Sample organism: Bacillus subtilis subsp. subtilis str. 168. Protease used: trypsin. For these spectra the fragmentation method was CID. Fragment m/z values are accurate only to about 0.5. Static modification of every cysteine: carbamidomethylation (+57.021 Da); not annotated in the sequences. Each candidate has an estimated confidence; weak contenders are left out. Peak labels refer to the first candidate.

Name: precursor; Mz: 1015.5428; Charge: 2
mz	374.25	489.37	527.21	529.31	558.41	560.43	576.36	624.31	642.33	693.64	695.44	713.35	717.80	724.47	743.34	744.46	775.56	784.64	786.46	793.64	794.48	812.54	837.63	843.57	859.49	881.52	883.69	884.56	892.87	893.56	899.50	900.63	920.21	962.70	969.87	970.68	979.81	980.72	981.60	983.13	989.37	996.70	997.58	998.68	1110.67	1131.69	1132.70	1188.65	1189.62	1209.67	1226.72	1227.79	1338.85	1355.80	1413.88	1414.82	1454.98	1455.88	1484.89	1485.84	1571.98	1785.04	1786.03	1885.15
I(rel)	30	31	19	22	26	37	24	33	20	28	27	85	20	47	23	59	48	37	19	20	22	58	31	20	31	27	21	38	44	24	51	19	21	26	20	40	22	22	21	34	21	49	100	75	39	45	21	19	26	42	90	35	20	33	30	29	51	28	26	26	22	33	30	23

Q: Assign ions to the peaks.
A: {"y5-NH3": 529.31, "b5-H2O": 558.41, "b5": 576.36, "y15++": 784.64, "b7-H2O": 786.46, "b8-H2O or b16++": 843.57, "y9-H2O": 881.52, "y9": 899.50, "y9 isotope": 900.63, "b10": 1131.69, "b10 isotope": 1132.70, "b11": 1188.65, "y12": 1226.72, "y12 isotope": 1227.79, "y13-NH3": 1338.85, "y13": 1355.80, "b13": 1413.88, "b13 isotope": 1414.82, "y14": 1454.98, "y14 isotope": 1455.88, "b14": 1484.89, "b14 isotope": 1485.84, "b15": 1571.98, "b17": 1785.04, "b17 isotope": 1786.03}

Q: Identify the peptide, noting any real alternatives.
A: VSFEIVEGNRGPQASNVVK 90%

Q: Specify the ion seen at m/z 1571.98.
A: Ion: b15. m/z: 1571.98. Corresponds to the first 15 residues (VSFEIVEGNRGPQAS), charge 1+.

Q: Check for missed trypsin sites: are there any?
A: The missed-cleavage count is 1, with no cut after R10.